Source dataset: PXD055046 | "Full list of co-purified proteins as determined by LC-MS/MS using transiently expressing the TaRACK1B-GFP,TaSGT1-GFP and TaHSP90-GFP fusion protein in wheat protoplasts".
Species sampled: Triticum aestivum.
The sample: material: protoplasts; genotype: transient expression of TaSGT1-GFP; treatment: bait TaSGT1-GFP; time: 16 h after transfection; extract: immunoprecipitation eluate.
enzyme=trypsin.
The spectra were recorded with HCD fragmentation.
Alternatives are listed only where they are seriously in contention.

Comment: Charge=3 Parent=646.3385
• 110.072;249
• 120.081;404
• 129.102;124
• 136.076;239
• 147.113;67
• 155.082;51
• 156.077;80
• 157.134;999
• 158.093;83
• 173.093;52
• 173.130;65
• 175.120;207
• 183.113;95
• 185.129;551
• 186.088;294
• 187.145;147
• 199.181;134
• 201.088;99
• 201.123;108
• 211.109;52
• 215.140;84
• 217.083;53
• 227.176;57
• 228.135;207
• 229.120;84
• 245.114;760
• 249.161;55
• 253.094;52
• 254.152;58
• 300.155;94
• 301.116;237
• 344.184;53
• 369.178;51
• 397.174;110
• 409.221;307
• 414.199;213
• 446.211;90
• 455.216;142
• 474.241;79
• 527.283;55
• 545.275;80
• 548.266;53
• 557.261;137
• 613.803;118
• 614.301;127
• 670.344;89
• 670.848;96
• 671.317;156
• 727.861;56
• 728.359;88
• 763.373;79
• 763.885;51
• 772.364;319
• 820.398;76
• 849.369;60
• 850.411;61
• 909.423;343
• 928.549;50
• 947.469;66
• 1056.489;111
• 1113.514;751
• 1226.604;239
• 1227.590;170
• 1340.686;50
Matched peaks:
y1	175.120
y3	409.221
y5	671.317
y6	772.364
y7	909.423
y7++	455.216
y8	1056.489
y9	1113.514
y9++	557.261
y10	1226.604
y10++	613.803
y11++	670.344
y12++	727.861
y13++	763.373
y14++	820.398
b2	185.129
y1-NH3	158.093
y7-H2O++	446.211
a2	157.134
internal NA	186.088
internal LL-CO	199.181
internal DL-CO	201.123
internal LL	227.176
internal LN	228.135
internal DL	229.120
internal ADL	300.155
internal NAD	301.116
internal LNAD	414.199
imm. H	110.072
imm. F	120.081
imm. Y	136.076
y10++ iso1	614.301
y11++ iso1	670.848
y12++ iso1	728.359
Candidates:
1. ALLNADLIGFHTFDYAR [secure, 99%]
Modifications: none
Elemental formula: C90H133N23O25
Theoretical neutral mass: 1935.9843 Da
Matched intensity: 72%
Bond coverage: 13 of 16
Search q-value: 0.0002
Precursor neutral mass: 1935.994 Da
Residues whose order the peaks leave open: A1-L2, F13-D14, Y15-A16